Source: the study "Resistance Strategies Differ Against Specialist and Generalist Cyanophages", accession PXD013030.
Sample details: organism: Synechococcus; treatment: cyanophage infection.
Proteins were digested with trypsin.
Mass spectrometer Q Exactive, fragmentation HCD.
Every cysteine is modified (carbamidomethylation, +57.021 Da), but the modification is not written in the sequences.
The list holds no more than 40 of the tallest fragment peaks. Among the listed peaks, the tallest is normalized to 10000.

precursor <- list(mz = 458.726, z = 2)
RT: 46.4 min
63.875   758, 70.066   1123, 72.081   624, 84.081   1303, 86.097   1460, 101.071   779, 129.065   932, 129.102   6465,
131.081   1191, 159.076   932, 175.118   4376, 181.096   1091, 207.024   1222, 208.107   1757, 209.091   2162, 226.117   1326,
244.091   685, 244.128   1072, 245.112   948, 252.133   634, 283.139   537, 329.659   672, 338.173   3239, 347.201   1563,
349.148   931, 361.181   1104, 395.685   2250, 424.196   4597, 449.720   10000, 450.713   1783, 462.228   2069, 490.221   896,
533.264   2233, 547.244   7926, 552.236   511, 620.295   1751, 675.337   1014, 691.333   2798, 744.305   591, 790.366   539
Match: QPASADTAR
How sure: 99%
Elemental formula: C36H61N13O15
Backbone bonds with an ion: 6 of 8
Residues whose order the peaks leave open: Q1-P2, T7-A8
Explained peaks: 175.118 [y1]; 347.201 [y3]; 462.228 [y4]; 533.264 [y5]; 620.295 [y6]; 691.333 [y7]; 226.117 [b2]; 208.107 [b2-18]; 209.091 [b2-17]; 552.236 [b6-18]; 101.071 [a1]; 449.720 [precursor-18^2+]; 131.081 [int. AS-28]; 159.076 [int. AS]; 70.066 [P immonium]